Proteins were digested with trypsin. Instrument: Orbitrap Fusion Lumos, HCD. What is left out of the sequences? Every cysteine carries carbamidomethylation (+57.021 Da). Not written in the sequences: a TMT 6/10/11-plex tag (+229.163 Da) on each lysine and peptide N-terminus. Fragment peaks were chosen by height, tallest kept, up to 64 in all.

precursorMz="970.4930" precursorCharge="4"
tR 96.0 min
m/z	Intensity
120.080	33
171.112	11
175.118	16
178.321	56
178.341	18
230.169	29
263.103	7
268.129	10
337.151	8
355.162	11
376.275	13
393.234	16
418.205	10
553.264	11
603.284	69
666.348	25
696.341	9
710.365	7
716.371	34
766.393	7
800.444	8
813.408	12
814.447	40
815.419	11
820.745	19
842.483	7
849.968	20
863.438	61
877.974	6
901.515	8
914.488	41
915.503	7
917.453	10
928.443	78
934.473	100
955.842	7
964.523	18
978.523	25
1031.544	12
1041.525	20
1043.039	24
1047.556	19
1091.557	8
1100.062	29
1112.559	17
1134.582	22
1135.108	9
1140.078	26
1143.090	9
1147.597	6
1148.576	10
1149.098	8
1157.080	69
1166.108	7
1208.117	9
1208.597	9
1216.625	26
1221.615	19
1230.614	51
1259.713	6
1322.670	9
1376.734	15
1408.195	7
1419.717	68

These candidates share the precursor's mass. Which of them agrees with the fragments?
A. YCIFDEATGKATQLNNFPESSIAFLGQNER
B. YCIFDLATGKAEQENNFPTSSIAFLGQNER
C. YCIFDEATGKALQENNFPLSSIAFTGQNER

B, sequence YCIFDLATGKAEQENNFPTSSIAFLGQNER.

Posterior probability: 99%
Annotated peaks: 175.118: y1 +R, 418.205: y3 +NE, 603.284: y5 +GQ, 716.371: y6 +L, 863.438: y7 +F, 934.473: y8 +A, 1047.556: y9 +I, 1134.582: y10 +S, 1221.615: y11 +S, 1322.670: y12 +T, 1419.717: y13 +P, 710.365: y13^2+, 393.234: b1 +Y, 553.264: b2 +C, 666.348: b3 +I, 813.408: b4 +F, 928.443: b5 +D, 1041.525: b6 +L, 1112.559: b7 +A, 814.447: b10^2+ +TGK, 849.968: b11^2+ +A, 914.488: b12^2+ +E, 978.523: b13^2+ +Q, 1043.039: b14^2+ +E, 1100.062: b15^2+ +N, 1157.080: b16^2+ +N, 1230.614: b17^2+ +F, 917.453: y8-17, 1091.557: b15-17^2+, 1148.576: b16-17^2+, 1408.195: b21-17^2+, 171.112: int(LG), 263.103: int(FD), 120.080: Imm-F, 230.169: tag ion